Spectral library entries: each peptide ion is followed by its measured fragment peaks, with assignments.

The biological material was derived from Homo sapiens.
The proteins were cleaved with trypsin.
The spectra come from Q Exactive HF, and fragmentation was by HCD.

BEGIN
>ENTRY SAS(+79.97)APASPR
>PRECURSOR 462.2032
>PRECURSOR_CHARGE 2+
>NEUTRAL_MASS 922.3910
110.072 [23]
112.051 [56]
113.071 [48]
129.103 [45]
131.082 [201] (a2)
136.062 [21]
140.011 [22]
141.066 [70] (b2-18)
147.113 [24]
158.093 [17] (y1-17)
159.077 [203] (b2)
175.119 [204] (y1)
200.023 [18]
228.098 [260] (b3-98)
238.119 [43]
241.130 [55]
244.166 [28]
255.146 [21] (y2-17)
258.156 [17]
264.151 [441] (y5^2)
271.140 [259]
272.172 [77] (y2)
299.135 [285] (b4-98)
326.075 [38] (b3)
327.178 [24]
334.180 [288] (y7-98^2)
341.018 [16]
343.209 [20]
359.029 [127]
359.204 [59] (y3)
369.699 [69] (y8-98^2)
377.204 [45]
386.216 [38]
387.199 [69]
391.694 [28]
391.717 [41]
396.187 [16] (b5-98)
404.725 [49]
405.217 [28]
413.213 [76] (precursor-98^2)
413.236 [20]
413.730 [999]
422.736 [287]
429.089 [75]
429.554 [51]
429.888 [29]
430.241 [82] (y4)
440.262 [75]
440.706 [32]
445.121 [19]
453.683 [22]
453.714 [46]
500.283 [39]
510.267 [18] (y5-17)
527.294 [1000] (y5)
569.304 [46]
598.332 [120] (y6)
608.315 [18]
652.342 [43]
667.353 [192] (y7-98)
670.353 [19]
695.348 [27]
750.319 [22]
765.328 [54] (y7)
END
Chance of being right: 99%

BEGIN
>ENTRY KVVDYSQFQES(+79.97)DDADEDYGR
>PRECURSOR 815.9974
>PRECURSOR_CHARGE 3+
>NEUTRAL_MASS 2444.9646
112.051 [706]
120.081 [706] (imm(F))
129.103 [496]
136.062 [771]
136.076 [227] (imm(Y))
152.057 [781]
175.119 [220] (y1)
183.077 [392]
183.149 [193]
200.103 [1000]
201.087 [250]
212.103 [141]
216.098 [288] (int SQ)
228.171 [155] (b2)
232.141 [426] (y2)
272.172 [163]
276.135 [259] (int QF)
302.864 [209]
314.146 [396]
327.239 [369] (b3)
330.060 [131]
355.070 [347]
395.204 [614] (y3)
411.115 [173]
442.266 [210] (b4)
510.231 [439] (y4)
562.710 [151] (y10-98^2)
605.330 [500] (b5)
639.275 [535] (y5)
652.342 [179]
679.324 [198]
692.361 [167] (b6)
711.983 [222]
716.325 [268]
716.658 [458]
754.300 [802] (y6)
764.794 [144] (y13-98^2)
778.353 [172]
793.389 [159]
820.420 [804] (b7)
825.339 [433] (y7)
852.905 [286]
901.894 [359]
934.436 [167]
940.366 [343] (y8)
949.477 [137] (b8-18)
967.490 [521] (b8)
983.423 [286]
1018.482 [947]
1035.470 [134]
1055.392 [138] (y9)
1067.471 [464]
1073.983 [154]
1075.502 [313]
1095.549 [355] (b9)
1124.413 [179] (y10-98)
1124.491 [261]
1222.389 [207] (y10)
1232.066 [193]
1235.446 [201]
1243.574 [297]
1253.455 [614] (y11-98)
1341.551 [155]
1364.489 [146]
END
Chance of being right: 99%

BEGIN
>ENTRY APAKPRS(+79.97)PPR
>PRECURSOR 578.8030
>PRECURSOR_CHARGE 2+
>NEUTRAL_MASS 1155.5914
110.072 [13]
129.103 [86]
136.062 [15]
138.374 [22]
147.113 [14]
169.097 [18] (b2)
175.119 [20] (y1)
239.095 [11]
240.134 [19] (b3)
249.099 [11]
272.172 [18] (y2)
302.865 [11]
355.070 [17]
357.067 [22]
368.229 [11] (b4)
369.225 [145] (y3)
395.192 [11] (y6^2)
459.240 [19] (y7^2)
494.296 [10] (y9-98^2)
494.758 [22] (y8^2)
508.803 [15]
513.562 [14]
515.818 [17]
520.777 [12]
520.810 [37]
521.300 [27]
529.765 [22]
529.815 [1000] (precursor-98^2)
538.820 [108]
543.285 [13] (y9^2)
546.219 [11]
561.284 [11]
569.799 [50] (precursor-18^2)
570.293 [21] (precursor-17^2)
690.405 [119] (b7-98)
789.377 [29] (y6)
899.468 [19] (y7-18)
END
Chance of being right: 99%

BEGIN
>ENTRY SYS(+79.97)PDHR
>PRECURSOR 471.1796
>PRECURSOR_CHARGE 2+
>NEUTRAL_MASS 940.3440
110.072 [19] (imm(H))
112.087 [12] (imm(R-17))
120.066 [12]
129.103 [30]
136.076 [75] (imm(Y))
139.087 [13]
140.011 [33]
147.113 [13]
153.102 [32]
157.097 [18]
167.081 [14]
173.092 [13]
175.119 [103] (y1)
181.097 [35]
185.092 [12]
214.082 [19]
223.108 [343] (a2)
251.103 [100] (b2)
261.625 [26]
262.633 [43] (y4^2)
275.148 [46]
278.150 [22]
282.109 [121]
288.138 [61]
288.630 [12]
294.168 [16] (y2-18)
297.143 [1000] (y5-98^2)
311.140 [33]
312.178 [433] (y2)
320.124 [158] (b3-98)
332.680 [16]
346.132 [32] (y5^2)
355.155 [34]
370.162 [14]
378.675 [105] (y6-98^2)
381.207 [36]
392.673 [19]
397.700 [65]
407.186 [14]
408.706 [12]
411.697 [27]
413.186 [60]
413.720 [19]
418.101 [32] (b3)
422.191 [450] (precursor-98^2)
422.725 [124]
427.206 [25] (y3)
427.664 [16] (y6^2)
441.887 [19]
506.248 [15] (y4-18)
524.258 [267] (y4)
532.204 [44] (b5-98)
558.300 [16]
559.304 [20]
567.299 [15]
593.280 [148] (y5-98)
611.327 [11]
621.276 [35]
664.353 [70]
673.247 [18] (y5-18)
691.256 [42] (y5)
709.304 [18]
756.343 [15] (y6-98)
784.339 [20]
END
Chance of being right: 99%

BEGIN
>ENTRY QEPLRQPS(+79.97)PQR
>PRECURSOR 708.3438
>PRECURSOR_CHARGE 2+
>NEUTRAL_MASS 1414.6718
112.051 [367]
126.067 [22]
129.103 [46]
136.062 [341]
137.059 [14]
147.113 [31]
152.057 [236]
157.098 [16]
166.072 [20]
175.119 [49] (y1)
185.092 [27]
213.422 [28]
218.068 [16]
226.082 [19]
250.094 [19]
270.160 [15]
302.860 [14]
302.868 [20]
306.049 [22]
312.050 [47]
330.060 [84]
400.231 [122] (y3)
422.928 [13]
440.039 [14]
530.805 [47] (y9-98^2)
559.831 [13]
566.306 [16] (y5-98)
579.793 [49] (y9^2)
580.823 [18]
610.357 [14]
624.348 [17] (b5)
628.041 [19]
628.290 [48]
628.541 [31]
632.793 [28]
635.062 [28]
637.797 [19]
641.838 [27]
642.328 [17]
648.531 [16]
650.350 [167]
650.842 [318]
653.035 [25]
657.287 [16]
657.536 [16]
659.356 [1000] (precursor-98^2)
659.390 [14]
659.555 [20]
659.806 [27]
662.290 [20]
668.360 [33]
690.826 [24]
699.339 [135] (precursor-18^2)
699.831 [356] (precursor-17^2)
740.635 [15]
746.638 [15]
752.406 [25] (b6)
771.830 [22]
797.331 [14]
901.454 [26]
918.480 [65] (b8-98)
1234.083 [16]
1234.202 [24]
1234.276 [19]
END
Chance of being right: 99%